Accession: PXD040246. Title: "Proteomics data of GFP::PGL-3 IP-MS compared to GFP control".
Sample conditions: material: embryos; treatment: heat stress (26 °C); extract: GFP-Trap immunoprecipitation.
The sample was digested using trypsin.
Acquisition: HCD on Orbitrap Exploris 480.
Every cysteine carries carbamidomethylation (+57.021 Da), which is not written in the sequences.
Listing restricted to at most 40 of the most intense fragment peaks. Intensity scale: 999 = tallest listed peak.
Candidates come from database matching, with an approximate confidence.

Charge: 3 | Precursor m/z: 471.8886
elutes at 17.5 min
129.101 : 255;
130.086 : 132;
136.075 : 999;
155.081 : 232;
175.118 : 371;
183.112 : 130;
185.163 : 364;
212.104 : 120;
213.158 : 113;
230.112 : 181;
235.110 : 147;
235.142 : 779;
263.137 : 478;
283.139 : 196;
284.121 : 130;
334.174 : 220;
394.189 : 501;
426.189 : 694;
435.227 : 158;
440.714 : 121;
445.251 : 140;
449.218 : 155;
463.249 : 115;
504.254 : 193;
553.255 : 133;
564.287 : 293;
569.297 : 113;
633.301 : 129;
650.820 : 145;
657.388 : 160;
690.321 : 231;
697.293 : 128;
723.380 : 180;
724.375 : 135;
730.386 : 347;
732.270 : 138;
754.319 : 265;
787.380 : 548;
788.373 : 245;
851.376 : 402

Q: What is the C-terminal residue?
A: Arginine, symbol R.

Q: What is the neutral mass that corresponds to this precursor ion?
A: A neutral mass of 1412.644 Da follows from (m/z − 1.00728) × 3.

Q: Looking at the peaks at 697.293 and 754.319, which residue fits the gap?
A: For a gap of 57.026, the match is glycine (G), with residue mass 57.021.

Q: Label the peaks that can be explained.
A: {"175.118": "y_1 +R", "697.293": "y_5", "754.319": "y_6 +G", "851.376": "y_7 +P", "426.189": "y_7++", "263.137": "b_2 +VY", "334.174": "b_3 +A", "435.227": "b_4 +T", "504.254": "y_4-CH4SO", "633.301": "y_5-CH4SO", "690.321": "y_6-CH4SO", "394.189": "y_7-CH4SO++", "235.142": "a_2", "155.081": "int. PG", "212.104": "int. TQ-H2O", "230.112": "int. TQ", "283.139": "int. QPG", "284.121": "int. PGE", "136.075": "Imm-Y"}

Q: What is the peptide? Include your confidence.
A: VYATQPGEM(+15.99)M(+15.99)VR, very high

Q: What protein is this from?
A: HTH OST-type domain-containing protein (lotr-1, A5Z2T6), residues 470 to 481.

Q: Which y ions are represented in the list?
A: y1, y5, y6 and y7.

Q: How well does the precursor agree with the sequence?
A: The theoretical m/z is 471.8882, which gives an error of +0.8 ppm.